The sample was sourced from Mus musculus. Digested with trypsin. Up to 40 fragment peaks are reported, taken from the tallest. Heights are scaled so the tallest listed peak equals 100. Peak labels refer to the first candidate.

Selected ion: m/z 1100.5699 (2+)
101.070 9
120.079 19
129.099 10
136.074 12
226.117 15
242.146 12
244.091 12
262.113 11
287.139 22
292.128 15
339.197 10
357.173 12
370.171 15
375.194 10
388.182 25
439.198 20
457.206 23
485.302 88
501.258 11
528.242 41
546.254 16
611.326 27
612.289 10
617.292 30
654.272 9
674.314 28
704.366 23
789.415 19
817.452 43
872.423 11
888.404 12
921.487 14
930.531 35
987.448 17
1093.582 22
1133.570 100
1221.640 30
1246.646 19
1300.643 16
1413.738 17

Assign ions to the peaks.
mz,ion
485.30,y4
528.24,b5-H2O
617.29,b6
674.31,b7
388.18,b3
457.21,b4-H2O
287.14,b2
987.45,y8
1413.74,y12
546.25,b5
1300.64,y11
370.17,b3-H2O
242.15,int. AGI
872.42,y7
129.10,y1-H2O
339.20,int. PQL
101.07,imm(Q)

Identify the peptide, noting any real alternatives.
(ac)-MITSAAGIISLLDEEEPQLK (0.99)